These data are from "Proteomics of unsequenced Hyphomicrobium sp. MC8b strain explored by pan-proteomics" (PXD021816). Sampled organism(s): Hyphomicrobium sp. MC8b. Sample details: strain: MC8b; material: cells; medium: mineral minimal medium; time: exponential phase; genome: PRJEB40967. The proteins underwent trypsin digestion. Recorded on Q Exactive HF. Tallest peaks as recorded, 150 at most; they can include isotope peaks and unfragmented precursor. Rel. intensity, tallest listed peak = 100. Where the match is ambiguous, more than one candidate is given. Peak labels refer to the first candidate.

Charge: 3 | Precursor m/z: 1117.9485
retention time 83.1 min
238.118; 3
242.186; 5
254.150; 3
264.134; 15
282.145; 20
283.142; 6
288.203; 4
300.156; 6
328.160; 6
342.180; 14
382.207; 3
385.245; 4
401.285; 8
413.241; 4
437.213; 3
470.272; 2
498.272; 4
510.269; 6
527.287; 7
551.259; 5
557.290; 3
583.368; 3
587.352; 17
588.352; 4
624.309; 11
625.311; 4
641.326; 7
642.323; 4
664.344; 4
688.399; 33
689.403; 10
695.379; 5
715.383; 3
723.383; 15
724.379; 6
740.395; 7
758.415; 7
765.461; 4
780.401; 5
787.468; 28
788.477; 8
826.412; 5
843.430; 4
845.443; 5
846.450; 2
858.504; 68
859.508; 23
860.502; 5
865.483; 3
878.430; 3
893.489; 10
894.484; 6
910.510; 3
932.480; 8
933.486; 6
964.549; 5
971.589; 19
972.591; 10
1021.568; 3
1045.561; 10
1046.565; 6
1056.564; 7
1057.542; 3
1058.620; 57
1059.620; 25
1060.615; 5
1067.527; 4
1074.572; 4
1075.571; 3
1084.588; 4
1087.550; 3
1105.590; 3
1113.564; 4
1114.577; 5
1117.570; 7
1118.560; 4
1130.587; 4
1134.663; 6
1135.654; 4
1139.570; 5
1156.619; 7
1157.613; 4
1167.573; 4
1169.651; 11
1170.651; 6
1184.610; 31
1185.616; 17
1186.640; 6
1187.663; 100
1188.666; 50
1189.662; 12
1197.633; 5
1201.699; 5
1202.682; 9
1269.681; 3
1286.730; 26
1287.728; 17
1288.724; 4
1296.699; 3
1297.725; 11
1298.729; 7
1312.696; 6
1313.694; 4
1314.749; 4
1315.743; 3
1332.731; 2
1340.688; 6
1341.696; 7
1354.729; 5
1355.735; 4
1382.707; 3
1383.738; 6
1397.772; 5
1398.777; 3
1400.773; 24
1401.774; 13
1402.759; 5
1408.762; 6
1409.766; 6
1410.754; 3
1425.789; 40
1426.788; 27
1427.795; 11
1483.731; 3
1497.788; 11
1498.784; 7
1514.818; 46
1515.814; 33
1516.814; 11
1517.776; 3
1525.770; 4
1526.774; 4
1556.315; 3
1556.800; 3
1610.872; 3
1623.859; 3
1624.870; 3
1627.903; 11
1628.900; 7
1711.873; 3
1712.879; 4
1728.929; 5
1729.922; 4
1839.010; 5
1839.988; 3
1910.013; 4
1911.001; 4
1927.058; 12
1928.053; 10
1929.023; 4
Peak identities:
* 242.186 = b2
* 282.145 = int(PTT-H2O)
* 283.142 = int(PAN)
* 288.203 = y2
* 300.156 = int(PTT)
* 328.160 = int(NNV)
* 342.180 = int(PPF)
* 382.207 = int(PANV)
* 385.245 = int(IAVT)
* 401.285 = y3
* 413.241 = int(PTTI)
* 470.272 = int(KPPF)
* 510.269 = int(PPFPA)
* 587.352 = y5
* 588.352 = y5 iso1
* 641.326 = int(PTTINN)
* 688.399 = y6
* 689.403 = y6 iso1
* 787.468 = y7
* 788.477 = y7 iso1
* 858.504 = y8
* 859.508 = y8 iso1
* 865.483 = b8
* 910.510 = b18-H2O++
* 971.589 = y9
* 972.591 = y9 iso1
* 1058.620 = y10
* 1059.620 = y10 iso1
* 1060.615 = y10 iso2
* 1074.572 = b21-NH3++
* 1134.663 = b11
* 1169.651 = y11-H2O
* 1170.651 = y11-H2O iso1
* 1187.663 = y11
* 1188.666 = y11 iso1
* 1189.662 = y11 iso2
* 1286.730 = y12
* 1287.728 = y12 iso1
* 1288.724 = y12 iso2
* 1297.725 = b12
* 1298.729 = b12 iso1
* 1332.731 = b26++
* 1383.738 = y13-NH3
* 1400.773 = y13
* 1401.774 = y13 iso1
* 1402.759 = b28-H2O++
* 1408.762 = b14-NH3
* 1409.766 = b14-NH3 iso1
* 1425.789 = b14
* 1426.788 = b14 iso1
* 1427.795 = b14 iso2
* 1497.788 = y14-NH3
* 1498.784 = y14-NH3 iso1
* 1514.818 = y14
* 1515.814 = y14 iso1
* 1516.814 = y14 iso2
* 1610.872 = y15-NH3
* 1627.903 = y15
* 1628.900 = y15 iso1
* 1728.929 = y16
* 1729.922 = y16 iso1
* 1910.013 = y18-NH3
* 1911.001 = y18-NH3 iso1
* 1927.058 = y18
* 1928.053 = y18 iso1
Proposed sequence: LKPPFPANVGLYGAPTTINNVESIAVTGEILR
ID confidence: 0.99
Molecular formula: C153H247N39O45
Explained intensity: 68%
Cleavages seen: 19 of 31
Protein: NADH-quinone oxidoreductase subunit F (HYPDE_28868, N0B5H5)
Residues: 190-221
Residues whose order the peaks leave open: L1-K2, P3-N8, V9-L11, G13-A14, P15-T16, G28-E29, L31-R32